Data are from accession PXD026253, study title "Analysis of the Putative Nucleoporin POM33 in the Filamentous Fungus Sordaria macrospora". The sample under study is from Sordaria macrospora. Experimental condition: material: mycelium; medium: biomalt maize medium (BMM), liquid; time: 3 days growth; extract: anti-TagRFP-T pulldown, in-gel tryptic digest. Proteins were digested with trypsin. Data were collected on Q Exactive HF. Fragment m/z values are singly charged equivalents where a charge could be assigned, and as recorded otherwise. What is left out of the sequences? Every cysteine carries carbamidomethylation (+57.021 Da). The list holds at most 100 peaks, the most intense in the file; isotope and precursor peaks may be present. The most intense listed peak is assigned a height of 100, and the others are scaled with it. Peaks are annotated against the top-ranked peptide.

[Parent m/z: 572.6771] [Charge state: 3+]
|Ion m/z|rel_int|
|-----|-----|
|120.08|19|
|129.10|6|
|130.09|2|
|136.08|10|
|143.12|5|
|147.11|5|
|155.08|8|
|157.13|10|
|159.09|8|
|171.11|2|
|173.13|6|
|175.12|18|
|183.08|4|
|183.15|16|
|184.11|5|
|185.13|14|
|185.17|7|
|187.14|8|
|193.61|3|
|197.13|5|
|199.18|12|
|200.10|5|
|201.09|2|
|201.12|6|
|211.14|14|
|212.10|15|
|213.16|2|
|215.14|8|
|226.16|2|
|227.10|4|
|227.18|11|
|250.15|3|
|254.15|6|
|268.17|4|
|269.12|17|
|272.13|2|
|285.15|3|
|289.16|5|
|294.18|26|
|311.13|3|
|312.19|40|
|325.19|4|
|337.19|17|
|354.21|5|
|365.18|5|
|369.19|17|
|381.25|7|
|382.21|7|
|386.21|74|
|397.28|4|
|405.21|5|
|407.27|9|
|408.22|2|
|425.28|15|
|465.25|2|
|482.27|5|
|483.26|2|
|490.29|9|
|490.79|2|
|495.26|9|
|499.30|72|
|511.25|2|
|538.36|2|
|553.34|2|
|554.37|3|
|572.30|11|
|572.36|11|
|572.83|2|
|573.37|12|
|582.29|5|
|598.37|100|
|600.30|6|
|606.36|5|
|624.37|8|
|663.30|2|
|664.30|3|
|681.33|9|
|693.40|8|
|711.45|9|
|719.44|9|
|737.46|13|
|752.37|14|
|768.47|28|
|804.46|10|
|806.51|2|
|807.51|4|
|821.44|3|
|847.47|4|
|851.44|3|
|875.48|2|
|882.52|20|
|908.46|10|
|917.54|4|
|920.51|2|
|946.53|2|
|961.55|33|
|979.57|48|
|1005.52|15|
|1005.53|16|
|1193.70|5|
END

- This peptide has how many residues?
  Peptide length = 16 residues.

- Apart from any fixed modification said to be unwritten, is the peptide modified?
  Negative.

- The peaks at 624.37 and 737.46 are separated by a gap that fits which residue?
  Taking the difference yields 113.09, in agreement with leucine or isoleucine (L/I), residue mass 113.08.

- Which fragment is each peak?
  y5 = 598.37 | y3 = 386.21 | y4 = 499.30 | y9 = 979.57 | y7 = 768.47 | y8 = 882.52 | y1 = 175.12 | y3-NH3 = 369.19 | int. PNG = 269.12 | int. PL-CO = 183.15 | int. PLTL = 425.28 | int. PN = 212.10 | b2 = 185.13 | int. PL = 211.14 | b7 = 737.46 | a2 = 157.13 | y6 = 711.45 | y9 2+ = 490.29 | b7-H2O = 719.44 | int. LT-CO = 187.14 | int. LT = 215.14 | b6 = 624.37 | int. LPNG = 382.21 | int. LV-CO = 185.17 | int. LT-H2O = 197.13 | y4-NH3 = 482.27 | int. GL-CO = 143.12 | y11 = 1193.70 | b6-H2O = 606.36 | int. PN-CO = 184.11 | y2 = 289.16 | int. AQ = 200.10 | int. LPN = 325.19 | y4 2+ = 250.15 | y3 2+ = 193.61 | int. LV = 213.16 | y2-NH3 = 272.13 | int. GL = 171.11

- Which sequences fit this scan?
  LAQPLTLPNGLVLPNR
Probability correct: 99%

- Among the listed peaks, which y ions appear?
  y1, y2, y3, y4, y5, y6, y7, y8, y9 and y11.

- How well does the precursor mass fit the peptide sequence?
  The theoretical m/z is 572.6771, which gives an error of 0.0 ppm.

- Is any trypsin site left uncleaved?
  None present.